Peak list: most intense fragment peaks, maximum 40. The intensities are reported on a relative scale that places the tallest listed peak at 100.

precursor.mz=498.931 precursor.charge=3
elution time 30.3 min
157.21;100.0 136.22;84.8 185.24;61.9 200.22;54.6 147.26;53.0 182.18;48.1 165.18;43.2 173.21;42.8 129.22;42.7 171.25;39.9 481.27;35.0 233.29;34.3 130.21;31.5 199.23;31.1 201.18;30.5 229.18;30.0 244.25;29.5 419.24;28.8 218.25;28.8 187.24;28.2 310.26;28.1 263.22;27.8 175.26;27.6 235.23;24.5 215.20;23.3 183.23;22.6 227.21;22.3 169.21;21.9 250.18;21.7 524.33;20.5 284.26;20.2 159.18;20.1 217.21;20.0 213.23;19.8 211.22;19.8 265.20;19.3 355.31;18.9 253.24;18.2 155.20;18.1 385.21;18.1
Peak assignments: {"y1-H2O+": 129.22, "y1+": 147.26, "a2+": 157.21, "b2+": 185.24, "y2-H2O+": 200.22, "y2+": 218.25, "b3+": 284.26}
Candidate: ALVVDGHDVEELAK
ID confidence: 60%

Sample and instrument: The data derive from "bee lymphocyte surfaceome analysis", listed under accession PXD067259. Sample species: Apis mellifera. The sample: material: hemocytes; extract: cell-surface tryptic shaving peptides. Proteins were subjected to digestion with trypsin. The peptide ions were fragmented by HCD; the mass spectrometer was Orbitrap Exploris 240. Fragments were measured at unit resolution, so match them within 0.5 m/z.